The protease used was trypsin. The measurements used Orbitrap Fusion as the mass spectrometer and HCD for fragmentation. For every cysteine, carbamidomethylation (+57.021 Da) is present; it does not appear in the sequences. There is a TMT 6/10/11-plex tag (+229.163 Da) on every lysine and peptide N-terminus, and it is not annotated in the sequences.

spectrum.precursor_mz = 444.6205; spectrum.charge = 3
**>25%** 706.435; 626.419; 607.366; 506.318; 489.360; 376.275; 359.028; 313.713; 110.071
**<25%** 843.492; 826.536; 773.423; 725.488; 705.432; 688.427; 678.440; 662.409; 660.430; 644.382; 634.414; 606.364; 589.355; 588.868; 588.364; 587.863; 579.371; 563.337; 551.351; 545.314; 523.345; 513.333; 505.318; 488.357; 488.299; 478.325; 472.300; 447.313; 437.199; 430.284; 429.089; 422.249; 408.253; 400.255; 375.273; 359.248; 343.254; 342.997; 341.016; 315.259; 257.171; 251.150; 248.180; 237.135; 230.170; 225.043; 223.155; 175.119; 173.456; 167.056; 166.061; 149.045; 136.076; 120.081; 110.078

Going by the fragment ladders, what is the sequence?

The precursor at m/z 444.6205 with charge 3+ has a neutral mass of 1330.840 Da.

y series, read from the C-terminus, starting from water plus a proton (19.018):
y1 376.275: +357.257 = K(+229.16)
y2 489.360: +113.085 = L/I
y3 626.419: +137.059 = H
y4 725.488: +99.069 = V
y5 826.536: +101.048 = T
Remainder from the last y ion to MH+: 505.31 = a gap, perhaps L/I + Y, after taking off the terminal +229.16

Here is the b series, read from the N-terminus and starting from a proton (1.007):
b1 343.254: +342.247 = L/I with the terminal +229.16
b2 506.318: +163.064 = Y
b3 607.366: +101.048 = T
b4 706.435: +99.069 = V
b5 843.492: +137.057 = H
Interval from the last b ion to the full peptide (MH+ less H2O): 470.34 = a gap, perhaps K(+229.16) + L/I

This spectrum was matched to LYTVHLK, which has a computed mass of 1330.838 Da. Note that the steps do not separate L from I.

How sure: 99%
Peaks accounted for: {"489.360": "y2", "110.071": "imm H", "607.366": "b3", "376.275": "y1", "706.435": "b4", "313.713": "y3++", "506.318": "b2", "626.419": "y3", "230.170": "tag ion", "589.355": "b3-H2O", "343.254": "b1", "678.440": "a4", "688.427": "b4-H2O", "223.155": "int HL-CO", "422.249": "b5++", "579.371": "a3", "251.150": "int HL", "136.076": "imm Y", "315.259": "a1", "843.492": "b5", "725.488": "y4", "478.325": "a2", "237.135": "int VH", "826.536": "y5", "359.248": "y1-NH3"}